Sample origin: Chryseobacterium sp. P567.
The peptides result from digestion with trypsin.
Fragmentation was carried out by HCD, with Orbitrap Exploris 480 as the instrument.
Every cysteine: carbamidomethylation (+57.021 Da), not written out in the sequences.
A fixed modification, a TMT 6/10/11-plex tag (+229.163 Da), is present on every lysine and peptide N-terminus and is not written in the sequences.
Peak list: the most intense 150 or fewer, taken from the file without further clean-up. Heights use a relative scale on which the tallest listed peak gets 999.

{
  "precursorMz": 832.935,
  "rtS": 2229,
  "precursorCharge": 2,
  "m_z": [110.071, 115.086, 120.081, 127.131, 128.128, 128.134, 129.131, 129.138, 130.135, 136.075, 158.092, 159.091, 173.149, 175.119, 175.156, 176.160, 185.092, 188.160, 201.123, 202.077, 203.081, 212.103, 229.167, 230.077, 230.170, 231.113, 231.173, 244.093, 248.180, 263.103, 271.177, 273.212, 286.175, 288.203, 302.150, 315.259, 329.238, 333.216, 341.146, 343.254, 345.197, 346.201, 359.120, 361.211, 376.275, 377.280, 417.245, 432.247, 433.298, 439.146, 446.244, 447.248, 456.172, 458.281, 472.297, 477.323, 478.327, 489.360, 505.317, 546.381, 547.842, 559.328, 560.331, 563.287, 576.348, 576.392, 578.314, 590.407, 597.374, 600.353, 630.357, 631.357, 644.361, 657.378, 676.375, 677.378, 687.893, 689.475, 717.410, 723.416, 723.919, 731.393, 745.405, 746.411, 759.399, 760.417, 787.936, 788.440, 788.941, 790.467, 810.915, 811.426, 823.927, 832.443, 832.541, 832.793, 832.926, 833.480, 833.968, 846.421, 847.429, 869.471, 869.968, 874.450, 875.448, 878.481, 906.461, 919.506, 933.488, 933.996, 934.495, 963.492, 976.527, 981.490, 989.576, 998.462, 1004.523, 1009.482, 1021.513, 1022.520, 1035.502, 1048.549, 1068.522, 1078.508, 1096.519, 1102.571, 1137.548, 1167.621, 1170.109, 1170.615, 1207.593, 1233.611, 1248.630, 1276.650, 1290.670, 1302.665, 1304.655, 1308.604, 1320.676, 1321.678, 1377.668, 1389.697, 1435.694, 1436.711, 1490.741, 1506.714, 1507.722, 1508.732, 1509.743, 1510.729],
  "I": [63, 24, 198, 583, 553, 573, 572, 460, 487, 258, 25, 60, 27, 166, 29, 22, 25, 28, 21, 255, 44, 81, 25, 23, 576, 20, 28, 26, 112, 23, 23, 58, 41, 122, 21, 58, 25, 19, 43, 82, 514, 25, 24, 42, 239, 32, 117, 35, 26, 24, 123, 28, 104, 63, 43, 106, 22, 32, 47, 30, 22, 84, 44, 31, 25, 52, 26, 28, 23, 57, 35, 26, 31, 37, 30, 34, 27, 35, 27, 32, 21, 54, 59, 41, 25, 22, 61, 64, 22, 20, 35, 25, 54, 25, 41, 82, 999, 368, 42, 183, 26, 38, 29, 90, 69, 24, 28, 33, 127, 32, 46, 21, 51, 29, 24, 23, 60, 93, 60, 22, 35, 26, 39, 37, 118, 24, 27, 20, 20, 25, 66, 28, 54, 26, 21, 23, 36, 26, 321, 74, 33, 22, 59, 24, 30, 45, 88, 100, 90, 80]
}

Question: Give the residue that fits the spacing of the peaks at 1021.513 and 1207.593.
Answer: A residue mass of 186.079, that of tryptophan (W), matches the observed gap of 186.080.

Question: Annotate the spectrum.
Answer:
m/z 175.119: y1 +R
m/z 288.203: y2 +L
m/z 417.245: y3 +E
m/z 1021.513: y9
m/z 1207.593: y10 +W
m/z 1320.676: y11 +L
m/z 345.197: b1 +N(+0.98)
m/z 458.281: b2 +L
m/z 644.361: b3 +W
m/z 731.393: b4 +S
m/z 933.488: b6 +TT
m/z 1248.630: b9 +VTD
m/z 1377.668: b10 +E
m/z 158.092: y1-NH3
m/z 271.177: y2-NH3
m/z 1302.665: y11-H2O
m/z 823.927: parent-H2O^2
m/z 159.091: W immonium
m/z 230.170: whole tag
m/z 127.131: reporter ion
m/z 128.128: reporter ion
m/z 128.134: reporter ion
m/z 129.131: reporter ion
m/z 129.138: reporter ion
m/z 130.135: reporter ion
m/z 231.173: whole tag 13C
m/z 346.201: b1 13C
m/z 934.495: b6 13C
m/z 1022.520: y9 13C
m/z 1321.678: y11 13C

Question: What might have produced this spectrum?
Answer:
1) N(+0.98)LWSTTVTDELR [0.99]

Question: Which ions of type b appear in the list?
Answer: b1, b2, b3, b4, b6, b9 and b10.

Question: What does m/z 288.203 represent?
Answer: m/z 288.203 = y2; the last 2 residues (LR), charge 1+.

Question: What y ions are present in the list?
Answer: y1, y2, y3, y9, y10 and y11.